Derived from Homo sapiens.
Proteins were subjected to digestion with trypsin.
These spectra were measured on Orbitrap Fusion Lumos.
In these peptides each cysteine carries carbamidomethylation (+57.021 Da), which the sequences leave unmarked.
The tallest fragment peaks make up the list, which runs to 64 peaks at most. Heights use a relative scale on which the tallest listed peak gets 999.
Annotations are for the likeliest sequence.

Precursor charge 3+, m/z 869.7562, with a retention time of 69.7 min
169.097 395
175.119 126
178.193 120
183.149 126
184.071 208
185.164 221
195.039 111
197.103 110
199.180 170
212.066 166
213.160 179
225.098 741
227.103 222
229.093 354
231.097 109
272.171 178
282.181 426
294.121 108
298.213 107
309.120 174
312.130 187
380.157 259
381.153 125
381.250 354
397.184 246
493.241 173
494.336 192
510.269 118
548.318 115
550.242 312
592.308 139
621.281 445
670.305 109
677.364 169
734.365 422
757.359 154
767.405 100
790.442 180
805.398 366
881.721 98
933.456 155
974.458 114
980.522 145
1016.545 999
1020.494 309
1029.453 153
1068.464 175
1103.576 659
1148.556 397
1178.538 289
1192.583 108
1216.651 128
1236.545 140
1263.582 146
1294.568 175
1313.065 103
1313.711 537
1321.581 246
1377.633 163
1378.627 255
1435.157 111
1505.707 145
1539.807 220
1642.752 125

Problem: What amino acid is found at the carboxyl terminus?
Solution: Residue: arginine (R).

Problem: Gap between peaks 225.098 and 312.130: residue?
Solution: The interval measures 87.032 and matches serine (S), residue mass 87.032.

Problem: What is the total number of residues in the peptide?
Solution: Its length is 23 residues.

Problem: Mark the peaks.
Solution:
175.12: y1
272.17: y2
548.32: y4
677.36: y5
790.44: y6
1016.55: y8
1103.58: y9
1216.65: y10
1313.71: y11
1539.81: y13
1148.56: y20(2+)
225.10: b2
312.13: b3
1068.46: b10
1294.57: b12
294.12: b3-18
381.15: b4-18
397.18: b8-17(2+)
197.10: a2
670.31: int(PEGKEE)

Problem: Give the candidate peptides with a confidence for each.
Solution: SHSSPEGKEEPEPLSPELEYIPR
Assignment confidence: 99%

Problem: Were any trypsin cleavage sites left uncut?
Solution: 1 in total, after K8.

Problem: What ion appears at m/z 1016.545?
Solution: m/z 1016.545: y8, the last 8 residues (PELEYIPR), charge 1+.

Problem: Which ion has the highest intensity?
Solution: That's y8 at m/z 1016.545, in other words the last 8 residues (PELEYIPR), charge 1+.